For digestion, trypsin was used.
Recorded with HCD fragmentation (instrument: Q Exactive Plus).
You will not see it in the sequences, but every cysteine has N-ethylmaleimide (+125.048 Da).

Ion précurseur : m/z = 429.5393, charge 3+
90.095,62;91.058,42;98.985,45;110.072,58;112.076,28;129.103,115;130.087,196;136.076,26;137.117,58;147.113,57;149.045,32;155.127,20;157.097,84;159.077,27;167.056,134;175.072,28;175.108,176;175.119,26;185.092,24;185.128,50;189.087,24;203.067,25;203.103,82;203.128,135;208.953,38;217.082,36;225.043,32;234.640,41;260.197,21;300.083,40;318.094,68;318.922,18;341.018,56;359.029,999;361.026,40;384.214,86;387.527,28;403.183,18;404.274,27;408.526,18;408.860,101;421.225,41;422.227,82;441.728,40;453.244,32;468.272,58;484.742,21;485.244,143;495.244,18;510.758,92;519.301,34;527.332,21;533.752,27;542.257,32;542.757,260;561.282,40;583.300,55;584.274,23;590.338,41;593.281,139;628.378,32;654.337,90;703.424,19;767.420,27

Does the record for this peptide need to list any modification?
Yes. To report: oxidation on M9, a heavy SILAC label on R10 and a heavy SILAC label on K11.

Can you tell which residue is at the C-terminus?
Lysine, written K.

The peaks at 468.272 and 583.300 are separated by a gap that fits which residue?
A residue mass of 115.027, that of aspartate (D), matches the observed gap of 115.028.

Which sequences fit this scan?
TTDSDLADM[+15.9949]R[+10.0083]K[+8.0142] - confident

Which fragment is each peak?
{"155.127": "y1", "468.272": "y3", "234.640": "y3²⁺", "583.300": "y4", "654.337": "y5", "767.420": "y6", "384.214": "y6²⁺", "441.728": "y7²⁺", "485.244": "y8²⁺", "542.757": "y9²⁺", "593.281": "y10²⁺", "203.103": "b2", "137.117": "y1-H2O", "404.274": "y3-CH4SO", "519.301": "y4-CH4SO", "590.338": "y5-CH4SO", "703.424": "y6-CH4SO", "453.244": "y8-CH4SO²⁺", "510.758": "y9-CH4SO²⁺", "533.752": "y9-H2O²⁺", "561.282": "y10-CH4SO²⁺", "584.274": "y10-H2O²⁺", "185.092": "b2-H2O", "175.108": "a2", "300.083": "internal DSD-H2O", "318.094": "internal DSD"}

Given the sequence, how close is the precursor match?
Calculated m/z: 429.5386; error: +1.7 ppm.

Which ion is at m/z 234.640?
Peak at m/z 234.640, assigned y3²⁺: the last 3 residues (MRK), charge 2+.

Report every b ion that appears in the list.
b2.

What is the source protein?
Bifunctional purine biosynthesis protein ATIC (BEST:GH11240, Q9VC18), residues 80 to 90.